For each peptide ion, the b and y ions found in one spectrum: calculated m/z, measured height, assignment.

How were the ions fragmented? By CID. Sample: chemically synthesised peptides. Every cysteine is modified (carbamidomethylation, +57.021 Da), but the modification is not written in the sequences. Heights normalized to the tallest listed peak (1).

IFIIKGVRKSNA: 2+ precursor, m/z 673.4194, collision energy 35
[
261.160 = 0.33 <b2>
374.244 = 0.33 <b3>
386.260 = 0.02 <b7++>
419.225 = 0.05 <y4>
430.259 = 0.11 <y8++>
464.311 = 0.01 <b8++>
486.801 = 0.11 <y9++>
487.328 = 0.15 <b4>
528.358 = 0.10 <b9++>
543.343 = 0.51 <y10++>
571.874 = 0.13 <b10++>
575.326 = 0.14 <y5>
615.423 = 0.14 <b5>
616.877 = 0.34 <y11++>
628.896 = 0.27 <b11++>
731.416 = 1.00 <y7>
771.513 = 0.04 <b7>
859.511 = 0.55 <y8>
927.614 = 0.05 <b8>
972.595 = 0.29 <y9>
1055.709 = 0.03 <b9>
1085.679 = 0.10 <y10>
]

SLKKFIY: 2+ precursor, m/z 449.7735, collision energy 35
[
182.081 = 0.60 <y1>
201.123 = 0.28 <b2>
229.160 = 0.03 <b4++>
295.165 = 0.11 <y2>
302.694 = 0.02 <b5++>
329.218 = 0.02 <b3>
349.715 = 0.36 <y5++>
359.237 = 0.49 <b6++>
406.257 = 0.20 <y6++>
442.234 = 0.02 <y3>
457.313 = 0.05 <b4>
570.329 = 0.27 <y4>
604.382 = 0.19 <b5>
698.424 = 0.99 <y5>
717.466 = 1.00 <b6>
]

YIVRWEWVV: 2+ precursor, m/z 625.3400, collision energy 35
[
217.155 = 0.03 <y2>
277.155 = 0.02 <b2>
376.223 = 0.01 <b3>
403.234 = 0.05 <y3>
437.732 = 0.01 <y6++>
487.266 = 0.02 <y7++>
517.266 = 0.21 <b7++>
532.277 = 0.04 <y4>
543.808 = 0.02 <y8++>
566.801 = 1.00 <b8++>
718.356 = 0.01 <y5>
847.446 = 0.10 <b6>
874.457 = 0.02 <y6>
973.525 = 0.04 <y7>
1033.525 = 0.14 <b7>
1132.594 = 0.04 <b8>
]

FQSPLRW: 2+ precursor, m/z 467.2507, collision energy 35
[
205.097 = 0.06 <y1>
276.134 = 0.63 <b2>
329.687 = 0.02 <y5++>
361.198 = 0.02 <y2>
363.166 = 0.13 <b3>
365.206 = 0.04 <b6++>
393.716 = 0.02 <y6++>
460.219 = 0.01 <b4>
571.335 = 0.29 <y4>
573.303 = 0.02 <b5>
658.367 = 1.00 <y5>
729.404 = 0.07 <b6>
]

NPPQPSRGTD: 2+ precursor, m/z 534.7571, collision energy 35
[
212.103 = 0.07 <b2>
292.114 = 0.02 <y3>
309.156 = 0.03 <b3>
417.714 = 0.01 <b8++>
429.209 = 1.00 <y8++>
437.214 = 0.09 <b4>
448.215 = 0.01 <y4>
468.238 = 0.10 <b9++>
477.736 = 0.86 <y9++>
632.300 = 0.50 <y6>
760.358 = 0.04 <y7>
857.411 = 0.49 <y8>
]

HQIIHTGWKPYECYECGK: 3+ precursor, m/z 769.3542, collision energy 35
[
266.125 = 0.13 <b2>
315.180 = 0.04 <b5++>
364.165 = 0.12 <y3>
365.703 = 0.05 <b6++>
379.209 = 0.14 <b3>
394.214 = 0.09 <b7++>
473.176 = 0.14 <y7++>
487.254 = 0.13 <b8++>
492.293 = 0.10 <b4>
493.208 = 0.05 <y4>
551.301 = 0.36 <b9++>
554.707 = 0.05 <y8++>
599.828 = 0.05 <b10++>
603.234 = 0.23 <y9++>
629.352 = 0.09 <b5>
656.271 = 0.09 <y5>
667.281 = 0.12 <y10++>
681.359 = 0.08 <b11++>
730.399 = 0.09 <b6>
745.881 = 0.21 <b12++>
760.321 = 0.99 <y11++>
787.421 = 0.06 <b7>
788.832 = 0.06 <y12++>
816.302 = 0.06 <y6>
825.896 = 0.04 <b13++>
839.355 = 0.10 <y13++>
907.885 = 0.32 <y14++>
945.344 = 0.09 <y7>
964.427 = 0.42 <y15++>
971.949 = 0.17 <b15++>
973.500 = 0.22 <b8>
1020.969 = 1.00 <y16++>
1051.964 = 0.15 <b16++>
1080.475 = 0.14 <b17++>
1084.998 = 0.45 <y17++>
1101.595 = 0.13 <b9>
1108.407 = 0.04 <y8>
1205.460 = 0.81 <y9>
1333.555 = 0.03 <y10>
1677.704 = 0.03 <y13>
]

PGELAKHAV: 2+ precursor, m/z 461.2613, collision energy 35
[
155.081 = 0.06 <b2>
189.123 = 0.06 <y2>
284.124 = 0.20 <b3>
319.703 = 0.01 <y6++>
326.182 = 0.21 <y3>
367.203 = 0.07 <b7++>
384.224 = 0.05 <y7++>
397.208 = 0.16 <b4>
402.722 = 1.00 <b8++>
412.735 = 0.13 <y8++>
454.277 = 0.10 <y4>
468.245 = 0.09 <b5>
525.314 = 0.19 <y5>
596.340 = 0.11 <b6>
638.398 = 0.13 <y6>
733.399 = 0.03 <b7>
767.441 = 0.06 <y7>
804.436 = 0.02 <b8>
824.462 = 0.09 <y8>
]

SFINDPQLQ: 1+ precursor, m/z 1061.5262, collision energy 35
[
485.272 = 0.44 <y4>
577.262 = 0.03 <b5>
600.299 = 0.06 <y5>
674.314 = 0.01 <b6>
714.342 = 0.07 <y6>
802.373 = 0.15 <b7>
827.426 = 0.06 <y7>
915.457 = 1.00 <b8>
]

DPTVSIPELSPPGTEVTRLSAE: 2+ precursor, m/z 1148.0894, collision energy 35
[
413.203 = 0.02 <b4>
500.235 = 0.04 <b5>
575.315 = 0.01 <y5>
613.319 = 0.14 <b6>
628.828 = 0.04 <y12++>
676.362 = 0.03 <y6>
775.431 = 0.03 <y7>
839.415 = 0.04 <b8>
841.933 = 0.29 <y16++>
898.475 = 0.08 <y17++>
904.473 = 0.05 <y8>
938.986 = 0.02 <b18++>
941.991 = 0.02 <y18++>
952.499 = 0.12 <b9>
991.526 = 0.03 <y19++>
995.528 = 0.09 <b19++>
1005.521 = 0.03 <y9>
1039.044 = 0.08 <b20++>
1039.531 = 0.37 <b10>
1042.050 = 0.04 <y20++>
1062.543 = 0.06 <y10>
1074.563 = 0.25 <b21++>
1090.576 = 0.06 <y21++>
1159.595 = 0.06 <y11>
1256.648 = 0.83 <y12>
1343.680 = 0.33 <y13>
1456.764 = 0.06 <y14>
1585.807 = 0.02 <y15>
1682.859 = 1.00 <y16>
1795.944 = 0.04 <y17>
1882.976 = 0.11 <y18>
]

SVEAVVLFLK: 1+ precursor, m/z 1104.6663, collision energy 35
[
387.187 = 0.31 <b4>
407.265 = 0.45 <y3>
486.256 = 0.43 <b5>
520.349 = 1.00 <y4>
585.324 = 0.52 <b6>
619.418 = 0.81 <y5>
698.408 = 0.71 <b7>
718.486 = 0.33 <y6>
789.523 = 0.48 <y7>
845.477 = 0.83 <b8>
918.566 = 0.21 <y8>
958.561 = 0.29 <b9>
]

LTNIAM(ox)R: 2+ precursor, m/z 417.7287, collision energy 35
[
175.119 = 0.12 <y1>
215.139 = 0.33 <b2>
310.663 = 0.17 <y5++>
322.154 = 0.08 <y2>
329.182 = 0.20 <b3>
361.187 = 0.13 <y6++>
393.191 = 0.68 <y3>
442.266 = 0.21 <b4>
506.276 = 0.19 <y4>
513.303 = 0.04 <b5>
620.318 = 1.00 <y5>
660.339 = 0.07 <b6>
721.366 = 0.11 <y6>
]

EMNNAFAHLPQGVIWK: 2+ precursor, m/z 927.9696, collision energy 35
[
333.192 = 0.14 <y2>
446.276 = 0.13 <y3>
458.193 = 0.02 <b8++>
470.784 = 0.05 <y8++>
514.735 = 0.02 <b9++>
539.314 = 0.02 <y9++>
545.345 = 0.05 <y4>
560.213 = 0.05 <b5>
563.261 = 0.02 <b10++>
574.832 = 0.01 <y10++>
602.366 = 0.09 <y5>
627.290 = 0.07 <b11++>
648.367 = 0.03 <y11++>
655.801 = 0.05 <b12++>
683.885 = 0.07 <y12++>
705.335 = 0.08 <b13++>
707.282 = 0.05 <b6>
730.425 = 0.03 <y6>
740.907 = 0.07 <y13++>
761.877 = 0.11 <b14++>
778.319 = 0.08 <b7>
797.928 = 0.25 <y14++>
827.477 = 1.00 <y7>
863.448 = 0.15 <y15++>
915.378 = 0.30 <b8>
940.561 = 0.23 <y8>
1028.462 = 0.62 <b9>
1077.620 = 0.38 <y9>
1125.515 = 0.03 <b10>
1148.657 = 0.29 <y10>
1253.573 = 0.04 <b11>
1295.726 = 0.19 <y11>
1310.595 = 0.05 <b12>
1366.763 = 0.06 <y12>
1409.663 = 0.16 <b13>
1522.747 = 0.18 <b14>
1708.826 = 0.05 <b15>
]